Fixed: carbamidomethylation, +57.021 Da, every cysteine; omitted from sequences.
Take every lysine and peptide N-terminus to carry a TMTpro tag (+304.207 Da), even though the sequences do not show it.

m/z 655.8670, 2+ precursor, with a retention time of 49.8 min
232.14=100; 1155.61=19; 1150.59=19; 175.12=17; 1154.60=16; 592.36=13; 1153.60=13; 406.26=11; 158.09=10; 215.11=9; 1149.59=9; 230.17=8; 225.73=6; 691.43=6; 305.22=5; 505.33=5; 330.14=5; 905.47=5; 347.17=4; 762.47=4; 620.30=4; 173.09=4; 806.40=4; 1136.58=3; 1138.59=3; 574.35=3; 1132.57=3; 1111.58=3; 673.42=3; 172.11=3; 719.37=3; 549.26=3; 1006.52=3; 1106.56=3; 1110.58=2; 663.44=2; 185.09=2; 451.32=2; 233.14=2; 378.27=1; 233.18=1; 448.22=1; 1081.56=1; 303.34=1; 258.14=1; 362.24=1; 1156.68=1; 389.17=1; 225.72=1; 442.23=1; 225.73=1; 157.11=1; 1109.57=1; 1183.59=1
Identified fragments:
y(1) 175.12
y(2) 232.14
y(3) 347.17
y(4) 448.22
y(5) 549.26
y(6) 620.30
y(7) 719.37
y(8) 806.40
y(9) 905.47
b(1) 406.26
b(2) 505.33
b(3) 592.36
b(4) 691.43
b(5) 762.47
y(1)-H2O 157.11
y(1)-NH3 158.09
y(2)-NH3 215.11
y(3)-NH3 330.14
b(3)-H2O 574.35
b(4)-H2O 673.42
a(1) 378.27
a(4) 663.44
AT internal 173.09
SVA internal 258.14
ATTD internal 389.17
intact tag 305.22
Plausible peptides: {"TVSVATTDGR": "confident"}
Modified residues: only the fixed ones
Monoisotopic mass: 1309.7162 Da
Precursor mass error: +2.4 ppm
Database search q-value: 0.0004

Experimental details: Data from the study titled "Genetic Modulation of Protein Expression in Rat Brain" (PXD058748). The sample derives from Rattus norvegicus. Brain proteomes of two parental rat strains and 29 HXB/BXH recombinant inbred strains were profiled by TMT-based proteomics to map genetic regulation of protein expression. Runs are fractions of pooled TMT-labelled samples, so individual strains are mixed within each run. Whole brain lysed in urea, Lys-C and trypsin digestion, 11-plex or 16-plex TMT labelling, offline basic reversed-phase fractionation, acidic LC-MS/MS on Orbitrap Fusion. Recorded for this sample: material: whole brain. The peptides come from proteins digested with trypsin. For these measurements the instrument was Orbitrap Fusion and fragmentation was done by HCD.